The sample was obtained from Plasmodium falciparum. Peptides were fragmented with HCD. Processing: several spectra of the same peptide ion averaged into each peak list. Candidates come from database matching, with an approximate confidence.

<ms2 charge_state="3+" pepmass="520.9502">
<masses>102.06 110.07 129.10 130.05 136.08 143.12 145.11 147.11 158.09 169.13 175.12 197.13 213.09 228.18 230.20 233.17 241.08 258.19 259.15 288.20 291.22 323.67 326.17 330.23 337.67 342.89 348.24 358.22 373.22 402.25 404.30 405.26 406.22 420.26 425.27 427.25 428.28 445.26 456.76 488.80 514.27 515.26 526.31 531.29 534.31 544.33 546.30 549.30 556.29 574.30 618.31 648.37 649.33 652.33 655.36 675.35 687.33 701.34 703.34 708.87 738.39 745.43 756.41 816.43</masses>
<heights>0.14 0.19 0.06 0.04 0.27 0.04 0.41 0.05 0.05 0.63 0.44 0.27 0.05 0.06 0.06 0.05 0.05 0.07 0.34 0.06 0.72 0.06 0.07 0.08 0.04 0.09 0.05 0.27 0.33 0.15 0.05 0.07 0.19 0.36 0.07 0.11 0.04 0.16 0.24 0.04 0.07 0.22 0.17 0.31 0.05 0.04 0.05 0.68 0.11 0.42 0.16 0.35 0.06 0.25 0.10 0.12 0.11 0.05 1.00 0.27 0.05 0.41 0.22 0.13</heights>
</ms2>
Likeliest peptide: [+144.1021]-NVSEEIPVEEK[+144.1021]
Reliability: firm, 99%
Lower-ranked matches: -
PTMs: an iTRAQ 4-plex tag on the N-terminus and an iTRAQ 4-plex tag on K11
Share of listed intensity explained: 64%
Bond coverage: 10 of 10
Order not shown by the fragments: none
Peak labels: {"703.34": "b5", "291.22": "y1", "549.30": "y3", "169.13": "internal PV-CO", "574.30": "b4", "145.11": "tag ion", "745.43": "y5", "420.26": "y2", "648.37": "y4", "259.15": "b1", "373.22": "y5++", "531.29": "y3-H2O", "358.22": "b2", "197.13": "internal PV", "445.26": "b3", "402.25": "y2-H2O", "102.06": "Imm-E", "816.43": "b6", "675.35": "a5", "556.29": "b4-H2O", "427.25": "b3-H2O", "330.23": "a2", "326.17": "internal PVE", "546.30": "a4"}